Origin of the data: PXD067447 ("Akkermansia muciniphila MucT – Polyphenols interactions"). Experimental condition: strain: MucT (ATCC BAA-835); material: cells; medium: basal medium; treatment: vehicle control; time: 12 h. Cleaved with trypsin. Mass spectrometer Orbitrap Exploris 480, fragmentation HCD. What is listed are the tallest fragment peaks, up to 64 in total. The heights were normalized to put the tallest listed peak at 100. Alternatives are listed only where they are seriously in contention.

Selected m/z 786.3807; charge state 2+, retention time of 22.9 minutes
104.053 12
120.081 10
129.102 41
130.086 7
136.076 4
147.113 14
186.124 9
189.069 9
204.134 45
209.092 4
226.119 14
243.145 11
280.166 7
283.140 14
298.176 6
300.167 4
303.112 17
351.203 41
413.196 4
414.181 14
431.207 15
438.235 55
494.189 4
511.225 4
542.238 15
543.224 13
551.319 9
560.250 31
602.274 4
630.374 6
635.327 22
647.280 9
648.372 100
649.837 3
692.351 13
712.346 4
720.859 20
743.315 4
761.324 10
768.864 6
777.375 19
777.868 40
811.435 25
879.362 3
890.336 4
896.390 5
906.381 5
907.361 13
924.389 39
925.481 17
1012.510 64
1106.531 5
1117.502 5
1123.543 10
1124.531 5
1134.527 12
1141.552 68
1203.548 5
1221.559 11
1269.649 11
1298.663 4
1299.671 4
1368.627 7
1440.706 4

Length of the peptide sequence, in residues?
14 residues in total.

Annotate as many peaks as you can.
{"104.053": "immonium M", "120.081": "immonium F", "129.102": "y1-H2O", "130.086": "y1-NH3", "136.076": "immonium Y", "147.113": "y1", "186.124": "y2-H2O", "189.069": "b2", "204.134": "y2", "243.145": "int NK", "280.166": "int PLS-H2O", "298.176": "int PLS", "300.167": "int GNK", "303.112": "b3", "351.203": "y3", "413.196": "b4-H2O", "414.181": "b4-NH3", "431.207": "b4", "438.235": "y4", "494.189": "int ESNY", "511.225": "b9^2", "542.238": "b5-H2O", "543.224": "b5-NH3", "551.319": "y5", "560.250": "b5", "602.274": "b11-H2O^2", "635.327": "y11^2", "647.280": "b6", "648.372": "y6", "692.351": "y12^2", "712.346": "y13-NH3^2", "720.859": "y13^2", "743.315": "b7-H2O", "761.324": "b7", "777.375": "parent-H2O^2", "777.868": "parent-NH3^2", "811.435": "y7", "896.390": "a8", "906.381": "b8-H2O", "907.361": "b8-NH3", "924.389": "b8", "925.481": "y8", "1012.510": "y9", "1106.531": "a10", "1117.502": "b10-NH3", "1123.543": "y10-H2O", "1124.531": "y10-NH3", "1134.527": "b10", "1141.552": "y10", "1203.548": "b11-H2O", "1221.559": "b11", "1269.649": "y11", "1368.627": "b12", "1440.706": "y13"}

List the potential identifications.
* MGNKESNYPLSFGK - very strong, 99%

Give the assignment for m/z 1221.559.
The ion at m/z 1221.559 is b11, corresponding to the first 11 residues (MGNKESNYPLS), charge 1+.

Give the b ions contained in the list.
b2, b3, b4, b5, b6, b7, b8, b9, b10, b11 and b12.